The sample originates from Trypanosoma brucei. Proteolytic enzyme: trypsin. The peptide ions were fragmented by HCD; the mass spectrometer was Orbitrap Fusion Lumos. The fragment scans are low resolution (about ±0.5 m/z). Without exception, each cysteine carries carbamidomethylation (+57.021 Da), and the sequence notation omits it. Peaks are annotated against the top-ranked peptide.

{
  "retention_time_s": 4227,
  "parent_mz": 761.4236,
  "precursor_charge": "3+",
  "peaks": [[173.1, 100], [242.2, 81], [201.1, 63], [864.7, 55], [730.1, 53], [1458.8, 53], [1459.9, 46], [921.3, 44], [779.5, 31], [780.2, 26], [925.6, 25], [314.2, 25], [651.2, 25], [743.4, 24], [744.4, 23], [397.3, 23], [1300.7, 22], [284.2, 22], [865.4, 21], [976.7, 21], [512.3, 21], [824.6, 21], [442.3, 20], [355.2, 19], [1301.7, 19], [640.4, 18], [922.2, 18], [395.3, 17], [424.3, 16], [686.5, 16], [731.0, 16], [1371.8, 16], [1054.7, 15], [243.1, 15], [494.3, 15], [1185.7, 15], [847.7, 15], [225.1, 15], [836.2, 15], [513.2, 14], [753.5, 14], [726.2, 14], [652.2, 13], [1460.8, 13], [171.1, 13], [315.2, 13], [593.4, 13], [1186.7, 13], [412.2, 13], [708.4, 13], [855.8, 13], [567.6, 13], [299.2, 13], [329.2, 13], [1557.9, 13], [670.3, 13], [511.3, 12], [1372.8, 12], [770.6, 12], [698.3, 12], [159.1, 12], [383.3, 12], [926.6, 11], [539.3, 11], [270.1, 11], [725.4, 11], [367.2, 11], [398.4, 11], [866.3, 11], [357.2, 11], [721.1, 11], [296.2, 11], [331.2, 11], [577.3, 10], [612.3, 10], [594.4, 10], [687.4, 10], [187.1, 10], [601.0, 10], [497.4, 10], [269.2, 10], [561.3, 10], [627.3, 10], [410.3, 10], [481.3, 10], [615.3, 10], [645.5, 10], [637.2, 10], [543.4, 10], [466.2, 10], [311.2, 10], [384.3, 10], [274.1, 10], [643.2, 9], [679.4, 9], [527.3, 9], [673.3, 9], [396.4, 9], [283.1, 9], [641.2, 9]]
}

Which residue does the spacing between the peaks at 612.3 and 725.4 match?
Taking the difference yields 113.1, in agreement with leucine or isoleucine (L/I), residue mass 113.1.

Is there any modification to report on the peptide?
The answer is no.

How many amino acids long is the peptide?
It has 21 residues.

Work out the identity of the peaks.
a2: 173.1
y2-H2O: 242.2
b2: 201.1
y16++: 864.7
y13++ or b14++: 730.1
b14 or y13: 1458.8
y17++: 921.3
y14++: 779.5
y8: 925.6
b3: 314.2
y3: 397.3
y11: 1300.7
y4: 512.3
y7 or b8: 824.6
b4: 442.3
y11 13C: 1301.7
y5: 640.4
b4-H2O: 424.3
y12++: 686.5
y12: 1371.8
y9: 1054.7
y4-H2O: 494.3
y10: 1185.7
y15++: 836.2
y6: 753.5
y10++: 593.4
y10 13C: 1186.7
y14: 1557.9
y12 13C: 1372.8
y8 13C: 926.6
b7: 725.4
b3-H2O: 296.2
b6: 612.3
b13++: 679.4
y5 13C: 641.2

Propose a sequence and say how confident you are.
SILQLGLVSADMETALKDHLK, 0.99

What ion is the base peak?
m/z 173.1 is assigned as a2, that is, the first 2 residues (SI), charge 1+, minus CO.

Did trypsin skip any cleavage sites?
n = 1; after K17.

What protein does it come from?
ATP-dependent RNA helicase (Tb04.1H19.1490, D6XFK8), residues 416 to 436.

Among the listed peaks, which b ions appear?
b2, b3, b4, b6, b7 and b13.